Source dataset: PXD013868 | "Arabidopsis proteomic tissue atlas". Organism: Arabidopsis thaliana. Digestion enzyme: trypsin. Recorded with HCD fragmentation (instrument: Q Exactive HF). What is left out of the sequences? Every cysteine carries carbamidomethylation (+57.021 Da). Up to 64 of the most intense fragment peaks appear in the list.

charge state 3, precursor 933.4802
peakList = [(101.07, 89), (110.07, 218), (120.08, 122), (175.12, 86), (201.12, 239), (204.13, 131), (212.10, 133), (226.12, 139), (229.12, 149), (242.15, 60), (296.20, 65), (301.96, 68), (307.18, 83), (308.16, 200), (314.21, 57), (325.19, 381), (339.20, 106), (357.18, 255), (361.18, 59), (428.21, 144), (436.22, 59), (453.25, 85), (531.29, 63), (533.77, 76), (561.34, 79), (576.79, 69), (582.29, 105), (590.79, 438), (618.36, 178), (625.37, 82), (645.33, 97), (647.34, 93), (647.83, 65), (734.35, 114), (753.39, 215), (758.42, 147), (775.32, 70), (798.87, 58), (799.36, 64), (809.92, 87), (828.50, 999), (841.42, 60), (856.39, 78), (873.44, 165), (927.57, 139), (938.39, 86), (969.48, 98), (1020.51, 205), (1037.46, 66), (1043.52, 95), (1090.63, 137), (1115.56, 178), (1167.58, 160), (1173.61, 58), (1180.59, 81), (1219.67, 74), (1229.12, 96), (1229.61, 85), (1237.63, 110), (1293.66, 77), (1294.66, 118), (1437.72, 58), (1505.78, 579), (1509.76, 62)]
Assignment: NPIQEYQVAHIPGALFFDLNGIADR - near certain, 99%
Formula: C128H192N34O37
Calculated mass: 2797.4188 Da
Precursor error: +0.0 ppm
Intensity explained: 61%
Backbone bonds with an ion: 15 of 24
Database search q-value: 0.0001
Observed mass: 2797.419 Da
Residues the ladder does not order: N1-P2, Y6-A9, P12-L15, G21-I22, A23-D24
Explained peaks: 101.07 -> immonium Q; 110.07 -> immonium H; 120.08 -> immonium F; 175.12 -> y1; 201.12 -> internal DL-CO; 212.10 -> b2; 226.12 -> internal PGA; 229.12 -> internal DL; 242.15 -> internal IQ; 307.18 -> b3-H2O; 308.16 -> b3-NH3; 325.19 -> b3; 339.20 -> internal PIQ; 357.18 -> internal GIAD; 361.18 -> y3; 436.22 -> b4-NH3; 453.25 -> b4; 531.29 -> y5; 582.29 -> b5; 590.79 -> b10^2+; 645.33 -> y6; 647.34 -> b11^2+; 753.39 -> y14^2+; 758.42 -> y7; 856.39 -> b7-NH3; 873.44 -> y8; 1020.51 -> y9; 1043.52 -> b9; 1167.58 -> y10; 1173.61 -> y21^2+; 1180.59 -> b10; 1229.12 -> y22-NH3^2+; 1237.63 -> y22^2+; 1293.66 -> b11; 1294.66 -> b11 13C; 1505.78 -> y14